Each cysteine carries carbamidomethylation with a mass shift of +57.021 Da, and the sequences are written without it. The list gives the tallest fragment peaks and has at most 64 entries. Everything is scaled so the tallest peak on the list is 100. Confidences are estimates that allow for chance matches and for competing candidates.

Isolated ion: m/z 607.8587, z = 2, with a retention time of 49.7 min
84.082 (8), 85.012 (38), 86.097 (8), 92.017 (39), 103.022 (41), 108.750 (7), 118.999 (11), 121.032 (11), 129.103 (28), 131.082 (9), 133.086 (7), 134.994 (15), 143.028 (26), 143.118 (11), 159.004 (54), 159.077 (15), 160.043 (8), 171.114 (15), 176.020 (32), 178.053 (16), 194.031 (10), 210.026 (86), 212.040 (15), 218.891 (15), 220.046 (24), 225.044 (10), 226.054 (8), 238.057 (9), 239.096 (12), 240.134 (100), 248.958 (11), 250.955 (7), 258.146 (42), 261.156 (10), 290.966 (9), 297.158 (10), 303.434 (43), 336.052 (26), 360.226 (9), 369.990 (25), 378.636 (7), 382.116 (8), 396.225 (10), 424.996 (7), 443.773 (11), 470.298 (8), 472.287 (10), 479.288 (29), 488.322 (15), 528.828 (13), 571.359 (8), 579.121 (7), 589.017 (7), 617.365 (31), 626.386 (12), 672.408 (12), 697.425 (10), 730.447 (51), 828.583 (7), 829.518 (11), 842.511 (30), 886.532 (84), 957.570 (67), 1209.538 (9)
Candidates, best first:
1. ASVAGVIEKVNK (confidence 0.99)
Monoisotopic mass: 1213.7030 Da | Precursor error: -0.2 ppm | Backbone bonds with an ion: 9 of 11 | Source protein: Exosome complex component RRP4 (Dvir\GJ20003, B4LLW4) | Protein positions: 57-68 | Organism: Drosophila virilis | Residues whose order the peaks leave open: A1-S2, N11-K12
Ions assigned: 84.08 is imm K-NH3, 86.10 is imm L/I, 129.10 is y1-H2O, 131.08 is a2, 159.08 is b2, 240.13 is b3-H2O, 258.15 is b3, 261.16 is y2, 360.23 is y3, 443.77 is y8++, 470.30 is int(VIEK), 479.29 is y9++, 488.32 is y4, 528.83 is y10++, 617.37 is y5, 730.45 is y6, 829.52 is y7, 886.53 is y8, 957.57 is y9

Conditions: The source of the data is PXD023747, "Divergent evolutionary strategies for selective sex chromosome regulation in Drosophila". The sample was prepared from Drosophila virilis. Conditions of this sample: treatment: FLAG-only control pull-down; extract: anti-FLAG affinity purification, on-bead tryptic digest. Digestion enzyme: trypsin. Measured on Q Exactive HF (HCD).